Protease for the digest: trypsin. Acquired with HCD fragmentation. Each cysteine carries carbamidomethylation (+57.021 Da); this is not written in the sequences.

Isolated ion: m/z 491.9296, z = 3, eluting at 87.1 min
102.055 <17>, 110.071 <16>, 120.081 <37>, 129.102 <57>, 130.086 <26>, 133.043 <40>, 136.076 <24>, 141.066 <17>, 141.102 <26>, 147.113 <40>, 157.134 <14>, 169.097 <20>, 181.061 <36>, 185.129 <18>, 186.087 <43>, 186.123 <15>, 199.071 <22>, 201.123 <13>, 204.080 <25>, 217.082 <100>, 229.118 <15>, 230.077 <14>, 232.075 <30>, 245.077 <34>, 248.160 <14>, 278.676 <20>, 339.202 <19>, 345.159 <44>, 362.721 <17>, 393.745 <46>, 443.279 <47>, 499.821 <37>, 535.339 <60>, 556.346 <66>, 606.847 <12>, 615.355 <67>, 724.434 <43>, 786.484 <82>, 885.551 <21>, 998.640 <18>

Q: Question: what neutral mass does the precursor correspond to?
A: That works out to 1472.767 Da: (m/z − 1.00728) × 3.

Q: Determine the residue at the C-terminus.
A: Lysine, K.

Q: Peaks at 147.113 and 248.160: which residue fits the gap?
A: The residue matching the gap of 101.047 is threonine (T), residue mass 101.048.

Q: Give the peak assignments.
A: 147.113 y1 +K; 248.160 y2 +T; 786.484 y7; 393.745 y7++; 885.551 y8 +V; 443.279 y8++; 998.640 y9 +L; 499.821 y9++; 535.339 y10++ +A; 615.355 y11++ +C; 245.077 b2 +DE; 129.102 y1-H2O; 130.086 y1-NH3; 606.847 y11-NH3++; 217.082 a2; 157.134 internal AL-CO; 185.129 internal AL; 204.080 internal CA-CO; 232.075 internal CA; 345.159 internal CAL; 102.055 imm(E); 133.043 imm(C(cam))

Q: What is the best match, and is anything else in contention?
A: DECALVPRTLATK
Confidence in the match: 99%
Other candidates: none found

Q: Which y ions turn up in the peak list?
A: y1, y2, y7, y8, y9, y10 and y11.

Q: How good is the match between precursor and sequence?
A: The calculated m/z comes out at 491.9292, for an error of +0.9 ppm.

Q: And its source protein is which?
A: Disks large-associated protein 1 (DLGAP1, O14490), residues 83 to 95.

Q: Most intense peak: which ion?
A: m/z 217.082: a2, the first 2 residues (DE), charge 1+, minus CO.